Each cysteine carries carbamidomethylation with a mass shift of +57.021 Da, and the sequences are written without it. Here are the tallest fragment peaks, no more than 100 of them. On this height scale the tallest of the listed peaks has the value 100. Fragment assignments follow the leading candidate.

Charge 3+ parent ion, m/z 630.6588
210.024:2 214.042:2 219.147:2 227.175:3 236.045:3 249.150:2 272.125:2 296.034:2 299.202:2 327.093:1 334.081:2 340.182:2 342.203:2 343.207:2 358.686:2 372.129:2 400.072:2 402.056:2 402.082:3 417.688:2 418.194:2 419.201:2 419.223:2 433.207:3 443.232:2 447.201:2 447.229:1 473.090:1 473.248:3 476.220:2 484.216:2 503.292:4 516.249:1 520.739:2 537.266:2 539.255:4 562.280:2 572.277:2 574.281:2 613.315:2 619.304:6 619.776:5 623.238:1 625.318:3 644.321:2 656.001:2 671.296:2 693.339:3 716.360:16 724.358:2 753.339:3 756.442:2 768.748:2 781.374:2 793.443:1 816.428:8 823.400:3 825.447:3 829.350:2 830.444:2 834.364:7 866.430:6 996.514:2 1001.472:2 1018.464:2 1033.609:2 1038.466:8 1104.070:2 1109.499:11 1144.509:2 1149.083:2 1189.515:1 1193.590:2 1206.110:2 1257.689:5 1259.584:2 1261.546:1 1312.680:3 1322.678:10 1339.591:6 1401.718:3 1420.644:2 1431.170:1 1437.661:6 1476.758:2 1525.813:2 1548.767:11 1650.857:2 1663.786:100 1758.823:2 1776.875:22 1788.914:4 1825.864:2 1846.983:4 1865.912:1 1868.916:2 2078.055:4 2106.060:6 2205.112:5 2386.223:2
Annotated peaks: 503.292 = y4, 816.428 = y8, 644.321 = y11^2, 1401.718 = y12, 1548.767 = y13, 1663.786 = y14, 1776.875 = y15, 227.175 = b2, 342.203 = b3, 473.248 = b7^2, 823.400 = y14-H2O^2
Call: LIDFNRWEGGAQTVQR
Match confidence: confident
Mods: none
Formula: C83H128N26O25
Mass error: +0.1 ppm
Explained intensity: 39%
Cleavages seen: 8 of 15
Protein: Large ribosomal subunit protein uL2m (RML2, P32611)
Residues: 154-169

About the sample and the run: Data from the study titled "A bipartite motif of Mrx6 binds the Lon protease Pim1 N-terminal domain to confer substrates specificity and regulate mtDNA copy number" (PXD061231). Sample species: Saccharomyces cerevisiae. Sample details: material: mitochondria. Digested with trypsin. Measured on impact II. The peak lists were processed by MaxQuant, which moves fragments of known charge to their 1+ m/z.